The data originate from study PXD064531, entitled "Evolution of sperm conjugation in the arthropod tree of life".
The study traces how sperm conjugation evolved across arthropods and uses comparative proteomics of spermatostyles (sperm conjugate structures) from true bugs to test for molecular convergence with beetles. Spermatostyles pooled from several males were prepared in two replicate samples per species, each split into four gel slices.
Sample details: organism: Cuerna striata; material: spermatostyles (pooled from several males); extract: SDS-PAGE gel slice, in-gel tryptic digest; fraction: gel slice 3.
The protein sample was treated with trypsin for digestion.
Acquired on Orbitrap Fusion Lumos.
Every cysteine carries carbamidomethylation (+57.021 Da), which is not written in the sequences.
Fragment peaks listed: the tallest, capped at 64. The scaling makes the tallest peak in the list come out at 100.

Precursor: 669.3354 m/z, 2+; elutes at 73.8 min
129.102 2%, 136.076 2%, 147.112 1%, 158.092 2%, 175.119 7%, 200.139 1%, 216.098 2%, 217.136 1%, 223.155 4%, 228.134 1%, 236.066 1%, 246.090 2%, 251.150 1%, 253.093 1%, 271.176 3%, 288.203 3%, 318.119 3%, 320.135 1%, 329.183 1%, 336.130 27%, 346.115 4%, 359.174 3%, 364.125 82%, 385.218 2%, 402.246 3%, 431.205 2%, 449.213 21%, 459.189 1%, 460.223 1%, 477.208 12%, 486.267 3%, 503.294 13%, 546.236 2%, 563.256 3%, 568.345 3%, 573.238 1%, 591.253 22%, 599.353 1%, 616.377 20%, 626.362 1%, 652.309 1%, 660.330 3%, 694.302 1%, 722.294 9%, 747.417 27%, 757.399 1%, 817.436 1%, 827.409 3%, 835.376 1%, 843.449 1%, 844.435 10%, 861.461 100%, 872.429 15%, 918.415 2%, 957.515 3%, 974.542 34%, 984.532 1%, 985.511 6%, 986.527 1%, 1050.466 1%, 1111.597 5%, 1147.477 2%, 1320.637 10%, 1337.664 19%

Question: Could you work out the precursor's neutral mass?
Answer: Mass (neutral) 1336.656 Da, computed as (m/z − 1.00728) × 2.

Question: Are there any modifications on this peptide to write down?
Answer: Modified: yes (cyclisation to pyroglutamate on the N-terminus).

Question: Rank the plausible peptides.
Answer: [Gln->pyro-Glu]-QDHINMITNLR (firm)

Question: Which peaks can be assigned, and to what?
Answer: 158.092 [y1-NH3]; 175.119 [y1]; 200.139 [internal IN-CO]; 216.098 [internal TN]; 223.155 [internal HI-CO]; 228.134 [internal IN]; 246.090 [internal NM]; 251.150 [internal HI]; 253.093 [internal DH]; 271.176 [y2-NH3]; 288.203 [y2]; 329.183 [internal ITN]; 336.130 [a3]; 346.115 [b3-H2O]; 359.174 [internal INM]; 364.125 [b3]; 385.218 [y3-NH3]; 402.246 [y3]; 449.213 [a4]; 460.223 [internal NMIT]; 477.208 [b4]; 486.267 [y4-NH3]; 503.294 [y4]; 563.256 [a5]; 573.238 [b5-H2O]; 591.253 [b5]; 599.353 [y5-NH3]; 616.377 [y5]; 660.330 [prec-H2O++]; 694.302 [a6]; 722.294 [b6]; 747.417 [y6]; 835.376 [b7]; 843.449 [y7-H2O]; 844.435 [y7-NH3]; 861.461 [y7]; 918.415 [b8-H2O]; 957.515 [y8-NH3]; 974.542 [y8]; 1050.466 [b9]; 1111.597 [y9]; 1337.664 [prec]